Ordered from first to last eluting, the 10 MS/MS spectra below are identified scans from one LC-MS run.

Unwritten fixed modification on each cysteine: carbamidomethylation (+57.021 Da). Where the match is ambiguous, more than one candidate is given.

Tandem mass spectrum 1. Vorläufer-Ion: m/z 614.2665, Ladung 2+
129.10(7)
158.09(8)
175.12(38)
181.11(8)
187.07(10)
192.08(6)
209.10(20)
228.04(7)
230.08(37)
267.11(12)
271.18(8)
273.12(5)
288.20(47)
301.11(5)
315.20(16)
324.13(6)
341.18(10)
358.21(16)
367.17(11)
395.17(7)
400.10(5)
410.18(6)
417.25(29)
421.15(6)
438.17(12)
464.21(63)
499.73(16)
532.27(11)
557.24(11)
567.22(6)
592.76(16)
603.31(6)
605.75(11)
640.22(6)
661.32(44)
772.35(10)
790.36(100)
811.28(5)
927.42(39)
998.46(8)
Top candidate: (+43.01)-ADAHEEDELR
Reliability: 99%
Formula: C48H74N16O22 | Theoretical neutral mass: 1226.5164 Da | Intensity explained: 83% | Bond coverage: 9 of 9 | Measured neutral mass: 1226.518 Da
Peak identities: y1-NH3 at 158.09, y1 at 175.12, int. AH-CO at 181.11, int. DA at 187.07, int. AH at 209.10, b2 at 230.08, int. HE at 267.11, y2-NH3 at 271.18, a3 at 273.12, y2 at 288.20, b3 at 301.11, int. DAH at 324.13, a4 at 410.18, y3 at 417.25, b4 at 438.17, y7²⁺ at 464.21, y8²⁺ at 499.73, y4 at 532.27, y9²⁺ at 557.24, b5 at 567.22, precursor-NH3²⁺ at 605.75, y5 at 661.32, y6-H2O at 772.35, y6 at 790.36, b7 at 811.28, y7 at 927.42, y8 at 998.46

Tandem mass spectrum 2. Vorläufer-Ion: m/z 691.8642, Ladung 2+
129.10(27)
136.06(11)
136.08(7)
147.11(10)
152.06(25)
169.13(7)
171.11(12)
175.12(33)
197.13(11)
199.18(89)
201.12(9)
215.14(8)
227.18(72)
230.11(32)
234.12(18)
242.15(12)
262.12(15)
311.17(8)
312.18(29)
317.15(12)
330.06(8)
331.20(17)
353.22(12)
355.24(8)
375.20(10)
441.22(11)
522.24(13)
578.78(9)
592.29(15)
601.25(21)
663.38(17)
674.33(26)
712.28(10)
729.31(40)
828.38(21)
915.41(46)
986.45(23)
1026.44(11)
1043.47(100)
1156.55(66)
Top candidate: LLLGASVQCEHR
Reliability: 99%
Formula: C58H99N19O18S | Theoretical neutral mass: 1381.7136 Da | Intensity explained: 67% | Bond coverage: 10 of 11 | Measured neutral mass: 1381.714 Da
Peak identities: int. LG at 171.11, y1 at 175.12, a2 at 199.18, b2 at 227.18, int. LGA at 242.15, y2 at 312.18, int. LLGA at 355.24, y3 at 441.22, y9²⁺ at 522.24, y10²⁺ at 578.78, y4 at 601.25, y5-NH3 at 712.28, y5 at 729.31, y6 at 828.38, y7 at 915.41, y8 at 986.45, y9-NH3 at 1026.44, y9 at 1043.47, y10 at 1156.55

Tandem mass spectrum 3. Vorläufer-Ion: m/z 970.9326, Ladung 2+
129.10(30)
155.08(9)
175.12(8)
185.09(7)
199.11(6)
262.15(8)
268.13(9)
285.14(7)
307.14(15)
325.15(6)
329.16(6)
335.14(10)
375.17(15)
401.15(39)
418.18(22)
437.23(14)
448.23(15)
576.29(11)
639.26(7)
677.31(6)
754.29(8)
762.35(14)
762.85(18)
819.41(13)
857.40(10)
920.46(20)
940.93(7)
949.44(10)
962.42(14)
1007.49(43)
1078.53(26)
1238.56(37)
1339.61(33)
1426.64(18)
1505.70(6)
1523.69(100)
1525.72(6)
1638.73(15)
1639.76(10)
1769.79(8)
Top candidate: (+43.01)-KMDPSTCASTGSVQWSR
Reliability: 99%
Formula: C78H125N25O29S2 | Theoretical neutral mass: 1939.8516 Da | Intensity explained: 70% | Bond coverage: 13 of 16 | Measured neutral mass: 1939.851 Da
Peak identities: y1 at 175.12, int. PS at 185.09, y2 at 262.15, b2-H2O at 285.14, b3-NH3 at 401.15, b3 at 418.18, y3 at 448.23, y4 at 576.29, y14²⁺ at 762.35, y14²⁺ 13C at 762.85, y7 at 819.41, y8 at 920.46, precursor-NH3²⁺ at 962.42, y9 at 1007.49, y10 at 1078.53, y11 at 1238.56, y12 at 1339.61, y13 at 1426.64, y14 at 1523.69, y15 at 1638.73

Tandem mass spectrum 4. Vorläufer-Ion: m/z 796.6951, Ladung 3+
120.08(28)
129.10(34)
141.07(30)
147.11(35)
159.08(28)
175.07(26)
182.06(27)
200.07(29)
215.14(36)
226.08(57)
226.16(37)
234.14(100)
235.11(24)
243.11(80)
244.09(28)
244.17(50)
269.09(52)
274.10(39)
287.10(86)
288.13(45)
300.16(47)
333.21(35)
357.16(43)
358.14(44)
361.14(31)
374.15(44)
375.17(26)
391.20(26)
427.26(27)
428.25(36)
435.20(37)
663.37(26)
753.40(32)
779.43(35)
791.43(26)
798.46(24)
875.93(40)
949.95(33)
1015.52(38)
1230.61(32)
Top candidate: (+43.01)-SSSADFGTFNTSQSHQTASAVSK
Reliability: 90%
Formula: C98H150N30O40 | Theoretical neutral mass: 2387.0626 Da | Intensity explained: 40% | Bond coverage: 8 of 22 | Measured neutral mass: 2387.063 Da
Peak identities: F immonium at 120.08, y1-H2O at 129.10, y1 at 147.11, b2-H2O at 200.07, y2 at 234.14, int. SAD at 274.10, b3-H2O at 287.10, y3 at 333.21, b4-H2O at 358.14, int. SSAD at 361.14, y7 at 663.37, y8 at 791.43, y17²⁺ at 875.93, y10 at 1015.52, y12 at 1230.61

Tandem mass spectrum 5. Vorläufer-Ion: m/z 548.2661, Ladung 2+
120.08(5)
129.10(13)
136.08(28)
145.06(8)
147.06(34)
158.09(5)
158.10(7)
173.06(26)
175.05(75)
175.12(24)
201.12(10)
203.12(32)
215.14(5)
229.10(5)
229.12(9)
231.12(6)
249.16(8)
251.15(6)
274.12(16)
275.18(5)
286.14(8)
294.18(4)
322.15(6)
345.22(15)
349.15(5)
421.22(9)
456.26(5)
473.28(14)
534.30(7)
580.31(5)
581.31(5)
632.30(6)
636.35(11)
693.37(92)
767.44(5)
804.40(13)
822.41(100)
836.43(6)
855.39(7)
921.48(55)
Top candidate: (+43.01)-MVEGYQGLR
Reliability: 99%
Formula: C46H74N14O15S | Theoretical neutral mass: 1094.5179 Da | Intensity explained: 74% | Bond coverage: 7 of 8 | Measured neutral mass: 1094.518 Da
Peak identities: Y immonium at 136.08, a1 at 147.06, y1-NH3 at 158.09, b1 at 175.05, y1 at 175.12, int. VE-CO at 201.12, int. VE at 229.12, b2 at 274.12, int. VEG at 286.14, y3 at 345.22, int. GYQ at 349.15, y4-NH3 at 456.26, y4 at 473.28, y5 at 636.35, y6 at 693.37, y7-H2O at 804.40, y7 at 822.41, y8 at 921.48

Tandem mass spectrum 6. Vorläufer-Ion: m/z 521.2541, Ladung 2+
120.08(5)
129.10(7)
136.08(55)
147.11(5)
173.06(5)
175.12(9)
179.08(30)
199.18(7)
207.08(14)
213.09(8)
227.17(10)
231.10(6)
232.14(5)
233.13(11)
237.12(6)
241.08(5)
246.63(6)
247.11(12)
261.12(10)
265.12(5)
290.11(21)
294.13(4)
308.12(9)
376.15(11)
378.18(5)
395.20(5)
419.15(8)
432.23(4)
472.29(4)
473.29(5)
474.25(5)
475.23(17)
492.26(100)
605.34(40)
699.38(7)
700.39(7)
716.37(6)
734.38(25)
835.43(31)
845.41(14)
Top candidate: (+43.01)-YTELPYGR
Reliability: 99%
Formula: C47H68N12O15 | Theoretical neutral mass: 1040.4927 Da | Intensity explained: 78% | Bond coverage: 7 of 7 | Measured neutral mass: 1040.494 Da
Peak identities: Y immonium at 136.08, y1 at 175.12, a1 at 179.08, b1 at 207.08, int. TE-H2O at 213.09, int. TE at 231.10, y2 at 232.14, int. PY-CO at 233.13, y4²⁺ at 246.63, int. PY at 261.12, b2-H2O at 290.11, b2 at 308.12, y3-NH3 at 378.18, y3 at 395.20, b3-H2O at 419.15, y4-H2O at 474.25, y4-NH3 at 475.23, y4 at 492.26, y5 at 605.34, y6-H2O at 716.37, y6 at 734.38, y7 at 835.43

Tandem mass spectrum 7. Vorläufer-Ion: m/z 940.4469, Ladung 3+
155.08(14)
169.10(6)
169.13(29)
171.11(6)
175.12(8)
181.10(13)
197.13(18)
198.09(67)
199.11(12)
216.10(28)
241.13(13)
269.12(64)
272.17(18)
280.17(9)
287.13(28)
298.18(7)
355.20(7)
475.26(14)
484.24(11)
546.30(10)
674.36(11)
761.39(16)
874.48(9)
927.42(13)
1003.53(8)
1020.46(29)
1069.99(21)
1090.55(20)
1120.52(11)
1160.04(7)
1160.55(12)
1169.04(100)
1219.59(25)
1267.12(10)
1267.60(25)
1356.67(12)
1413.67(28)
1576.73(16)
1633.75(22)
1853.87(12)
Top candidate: (+43.01)-ATAPVPTVGEGYGYGHESELSQASAAAR
Reliability: 99%
Formula: C120H183N35O44 | Theoretical neutral mass: 2818.3158 Da | Intensity explained: 90% | Bond coverage: 20 of 27 | Measured neutral mass: 2818.319 Da
Peak identities: int. AP at 169.10, int. PV-CO at 169.13, int. PT-CO at 171.11, y1 at 175.12, int. PT-H2O at 181.10, int. PV at 197.13, b2-H2O at 198.09, int. PT at 199.11, b2 at 216.10, b3-H2O at 269.12, int. VPT-H2O at 280.17, b3 at 287.13, int. VPT at 298.18, int. PTVG at 355.20, y5 at 475.26, int. PTVGE at 484.24, y6 at 546.30, y7 at 674.36, y8 at 761.39, y9 at 874.48, y18²⁺ at 927.42, y10 at 1003.53, y20²⁺ at 1020.46, y21²⁺ at 1069.99, y11 at 1090.55, y22²⁺ at 1120.52, y23-H2O²⁺ at 1160.04, y23-H2O²⁺ 13C at 1160.55, y23²⁺ at 1169.04, y12 at 1219.59, y25²⁺ at 1267.12, y13 at 1356.67, y14 at 1413.67, y15 at 1576.73, y16 at 1633.75

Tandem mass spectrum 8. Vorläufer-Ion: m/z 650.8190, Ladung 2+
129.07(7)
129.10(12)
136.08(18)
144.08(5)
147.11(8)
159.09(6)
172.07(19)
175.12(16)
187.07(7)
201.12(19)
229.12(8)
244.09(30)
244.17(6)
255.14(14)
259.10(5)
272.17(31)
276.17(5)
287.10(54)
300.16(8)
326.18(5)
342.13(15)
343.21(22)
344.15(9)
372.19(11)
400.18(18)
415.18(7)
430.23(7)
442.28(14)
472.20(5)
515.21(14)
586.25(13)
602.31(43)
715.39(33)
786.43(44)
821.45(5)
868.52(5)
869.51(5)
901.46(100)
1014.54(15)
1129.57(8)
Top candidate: (+43.01)-GADIDALCVAPR
Reliability: 99%
Formula: C53H89N17O19S | Theoretical neutral mass: 1299.6241 Da | Intensity explained: 80% | Bond coverage: 10 of 11 | Measured neutral mass: 1299.623 Da
Peak identities: a2 at 144.08, b2 at 172.07, y1 at 175.12, int. AD at 187.07, int. DI-CO at 201.12, int. DI at 229.12, y2-NH3 at 255.14, a3 at 259.10, y2 at 272.17, b3 at 287.10, int. ADI at 300.16, y3-NH3 at 326.18, y3 at 343.21, int. DID at 344.15, a4 at 372.19, b4 at 400.18, int. ADID at 415.18, y4 at 442.28, b5 at 515.21, b6 at 586.25, y5 at 602.31, y6 at 715.39, y7 at 786.43, y8 at 901.46, y9 at 1014.54, y10 at 1129.57

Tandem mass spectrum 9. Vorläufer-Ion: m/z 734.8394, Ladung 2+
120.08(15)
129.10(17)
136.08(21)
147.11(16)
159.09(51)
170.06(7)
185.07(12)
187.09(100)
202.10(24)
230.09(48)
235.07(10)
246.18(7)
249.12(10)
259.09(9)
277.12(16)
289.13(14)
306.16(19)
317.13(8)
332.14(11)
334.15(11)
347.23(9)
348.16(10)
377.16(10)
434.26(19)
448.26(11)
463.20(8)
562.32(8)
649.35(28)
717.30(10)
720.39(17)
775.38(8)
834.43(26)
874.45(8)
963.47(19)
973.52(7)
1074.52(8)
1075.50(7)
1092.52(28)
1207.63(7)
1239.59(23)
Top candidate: (+43.01)-WFEENASQSTVK
Reliability: 99%
Formula: C64H93N17O23 | Theoretical neutral mass: 1467.6630 Da | Intensity explained: 58% | Bond coverage: 11 of 11 | Measured neutral mass: 1467.664 Da
Peak identities: F immonium at 120.08, y1-H2O at 129.10, y1 at 147.11, W immonium at 159.09, a1 at 202.10, b1 at 230.09, y2 at 246.18, int. FE-CO at 249.12, int. EE at 259.09, int. FE at 277.12, y3 at 347.23, b2 at 377.16, y4 at 434.26, y5 at 562.32, y6 at 649.35, y7 at 720.39, y8 at 834.43, y9 at 963.47, y10-NH3 at 1075.50, y10 at 1092.52, y11 at 1239.59

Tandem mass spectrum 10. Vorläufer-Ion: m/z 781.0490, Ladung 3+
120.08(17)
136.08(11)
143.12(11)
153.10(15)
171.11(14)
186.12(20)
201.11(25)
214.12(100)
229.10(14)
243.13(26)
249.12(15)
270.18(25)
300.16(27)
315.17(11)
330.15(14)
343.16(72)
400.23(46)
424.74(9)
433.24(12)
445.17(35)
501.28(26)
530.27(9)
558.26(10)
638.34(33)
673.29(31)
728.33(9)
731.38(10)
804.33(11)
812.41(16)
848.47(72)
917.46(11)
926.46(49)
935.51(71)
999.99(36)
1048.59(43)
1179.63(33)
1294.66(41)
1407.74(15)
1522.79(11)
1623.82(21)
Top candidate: (+43.01)-GLEFPMTDLDMLSPIHTPQR
Reliability: 99%
Formula: C102H161N27O32S2 | Theoretical neutral mass: 2340.1242 Da | Intensity explained: 83% | Bond coverage: 13 of 19 | Measured neutral mass: 2340.125 Da
Peak identities: F immonium at 120.08, a2 at 186.12, int. PM-CO at 201.11, b2 at 214.12, int. PM at 229.10, int. LE at 243.13, a3 at 315.17, int. PMT at 330.15, b3 at 343.16, y3 at 400.23, y7²⁺ at 424.74, int. PMTD at 445.17, y4 at 501.28, int. PMTDL at 558.26, y5 at 638.34, int. PMTDLD at 673.29, y14²⁺ at 812.41, y7 at 848.47, y16-H2O²⁺ at 917.46, y16²⁺ at 926.46, y8 at 935.51, y17²⁺ at 999.99, y9 at 1048.59, y10 at 1179.63, y11 at 1294.66, y12 at 1407.74, y14 at 1623.82

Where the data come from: The sample under study is from Homo sapiens. The proteins were cleaved with trypsin. Fragmentation was done with HCD.